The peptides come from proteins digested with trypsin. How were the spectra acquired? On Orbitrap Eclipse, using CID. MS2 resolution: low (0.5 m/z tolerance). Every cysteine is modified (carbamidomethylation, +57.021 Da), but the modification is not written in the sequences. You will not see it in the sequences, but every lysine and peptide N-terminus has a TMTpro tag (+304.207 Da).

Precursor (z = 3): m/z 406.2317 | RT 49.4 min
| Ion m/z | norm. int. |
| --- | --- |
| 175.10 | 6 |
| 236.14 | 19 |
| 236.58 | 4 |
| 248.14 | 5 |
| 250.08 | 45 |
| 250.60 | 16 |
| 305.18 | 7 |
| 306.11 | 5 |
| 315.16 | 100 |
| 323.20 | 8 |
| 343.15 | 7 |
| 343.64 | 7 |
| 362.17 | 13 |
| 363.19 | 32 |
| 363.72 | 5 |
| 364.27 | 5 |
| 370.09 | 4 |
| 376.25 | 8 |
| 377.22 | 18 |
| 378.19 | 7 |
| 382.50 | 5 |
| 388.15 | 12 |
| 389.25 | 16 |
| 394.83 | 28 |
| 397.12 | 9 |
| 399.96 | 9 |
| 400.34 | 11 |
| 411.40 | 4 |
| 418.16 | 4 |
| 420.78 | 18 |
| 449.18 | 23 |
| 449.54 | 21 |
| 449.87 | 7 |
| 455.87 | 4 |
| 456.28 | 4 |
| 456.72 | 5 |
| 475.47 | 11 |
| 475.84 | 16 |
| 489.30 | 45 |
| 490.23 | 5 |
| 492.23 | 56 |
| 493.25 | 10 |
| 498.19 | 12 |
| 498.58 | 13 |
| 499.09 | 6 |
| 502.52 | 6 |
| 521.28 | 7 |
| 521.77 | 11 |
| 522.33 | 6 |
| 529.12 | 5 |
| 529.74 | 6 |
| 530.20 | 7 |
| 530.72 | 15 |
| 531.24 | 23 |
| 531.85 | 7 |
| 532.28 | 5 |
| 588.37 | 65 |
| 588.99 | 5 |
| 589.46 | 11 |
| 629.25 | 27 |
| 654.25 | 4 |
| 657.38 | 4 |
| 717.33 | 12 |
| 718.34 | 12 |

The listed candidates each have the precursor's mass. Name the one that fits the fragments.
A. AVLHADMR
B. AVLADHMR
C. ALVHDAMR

C fits best. Number of matched b and y ions: 12 for A, 10 for B and 14 for C.

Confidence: high, 99%
Peak labels:
y1 175.10
y5^2 315.16
b4^2 363.19
b1 376.25
y3 377.22
parent-18^3 400.34
b5^2 420.78
b6^2 456.28
b2 489.30
b2 M+1 490.23
y4 492.23
y4 M+1 493.25
b7^2 521.77
b3 588.37
y5 629.25